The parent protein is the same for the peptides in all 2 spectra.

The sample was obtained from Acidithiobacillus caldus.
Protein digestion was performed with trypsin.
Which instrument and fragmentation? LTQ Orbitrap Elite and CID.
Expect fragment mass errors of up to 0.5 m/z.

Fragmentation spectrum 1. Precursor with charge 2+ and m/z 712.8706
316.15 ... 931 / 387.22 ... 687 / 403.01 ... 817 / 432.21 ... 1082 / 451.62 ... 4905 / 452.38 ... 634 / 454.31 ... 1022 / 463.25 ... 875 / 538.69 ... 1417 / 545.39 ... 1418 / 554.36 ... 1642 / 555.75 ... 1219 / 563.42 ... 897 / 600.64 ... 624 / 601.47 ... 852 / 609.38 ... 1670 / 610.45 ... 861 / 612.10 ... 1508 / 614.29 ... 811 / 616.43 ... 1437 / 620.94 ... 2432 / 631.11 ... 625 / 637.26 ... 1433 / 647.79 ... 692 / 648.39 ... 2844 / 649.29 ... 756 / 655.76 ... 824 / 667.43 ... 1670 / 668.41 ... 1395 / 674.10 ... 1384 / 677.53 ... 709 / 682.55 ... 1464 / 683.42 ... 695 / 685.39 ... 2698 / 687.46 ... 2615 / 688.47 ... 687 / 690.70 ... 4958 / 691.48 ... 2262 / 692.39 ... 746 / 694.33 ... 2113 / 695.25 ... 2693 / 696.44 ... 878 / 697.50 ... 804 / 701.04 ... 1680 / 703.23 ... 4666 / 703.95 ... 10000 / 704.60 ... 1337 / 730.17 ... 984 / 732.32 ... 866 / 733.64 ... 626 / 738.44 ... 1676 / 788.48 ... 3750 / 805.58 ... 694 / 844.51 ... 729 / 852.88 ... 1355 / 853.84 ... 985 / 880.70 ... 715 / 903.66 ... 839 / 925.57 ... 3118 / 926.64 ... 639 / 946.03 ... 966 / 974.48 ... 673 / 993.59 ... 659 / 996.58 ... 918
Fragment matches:
432.21: y3 +WAR
545.39: y4 +L
616.43: y5 +A
687.46: y6 +A
788.48: y7 +T
925.57: y8 +H
996.58: y9 +A
563.42: y10(2+) +E
620.94: y11(2+) +D
677.53: y12(2+) +I
637.26: b6
738.44: b7 +T
993.59: b10 +AAL
609.38: a6
703.95: parent-H2O(2+)
688.47: y6 isotope
926.64: y8 isotope
Likeliest peptide: AIDEAHTAALWAR
Assignment confidence: high, 99%
Next best: none close

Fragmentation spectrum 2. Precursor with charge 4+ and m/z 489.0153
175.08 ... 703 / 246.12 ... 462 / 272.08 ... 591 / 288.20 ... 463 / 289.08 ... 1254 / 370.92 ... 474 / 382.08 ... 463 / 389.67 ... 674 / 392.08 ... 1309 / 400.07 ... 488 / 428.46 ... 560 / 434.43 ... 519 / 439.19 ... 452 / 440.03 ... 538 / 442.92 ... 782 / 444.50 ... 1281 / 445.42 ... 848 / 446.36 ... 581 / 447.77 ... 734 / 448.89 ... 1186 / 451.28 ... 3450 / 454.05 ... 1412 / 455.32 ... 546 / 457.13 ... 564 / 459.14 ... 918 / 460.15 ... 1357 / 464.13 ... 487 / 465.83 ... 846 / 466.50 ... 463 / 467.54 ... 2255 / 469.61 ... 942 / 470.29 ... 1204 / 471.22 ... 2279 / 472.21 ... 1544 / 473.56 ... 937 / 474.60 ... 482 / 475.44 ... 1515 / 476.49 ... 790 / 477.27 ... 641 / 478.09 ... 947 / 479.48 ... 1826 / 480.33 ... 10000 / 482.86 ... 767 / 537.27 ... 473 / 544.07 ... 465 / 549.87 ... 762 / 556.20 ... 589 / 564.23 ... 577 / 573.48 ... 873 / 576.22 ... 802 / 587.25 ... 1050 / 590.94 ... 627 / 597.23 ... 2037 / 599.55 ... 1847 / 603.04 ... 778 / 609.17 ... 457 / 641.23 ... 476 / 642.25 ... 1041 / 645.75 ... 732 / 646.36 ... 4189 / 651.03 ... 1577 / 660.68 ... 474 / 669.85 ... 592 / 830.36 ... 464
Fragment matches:
289.08: y3 +AAK
475.44: y5 +GE
576.22: y6 +T
465.83: y9(2+) +PAW
651.03: y12(2+) +QNK
467.54: y13(3+) +V
460.15: b12(3+)
537.27: b5-NH3
587.25: y11(2+) or b11-H2O(2+)
Likeliest peptide: QARPTVQNKPAWTGEAAK
Assignment confidence: high, 98%
Next best: none close

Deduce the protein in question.
Type I restriction-modification system M-subunit-like protein (B1A4M3).

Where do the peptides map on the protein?
QARPTVQNKPAWTGEAAK (631-648), AIDEAHTAALWAR (688-700).

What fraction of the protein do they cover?
The coverage comes to 31 of 856 residues, or 4%.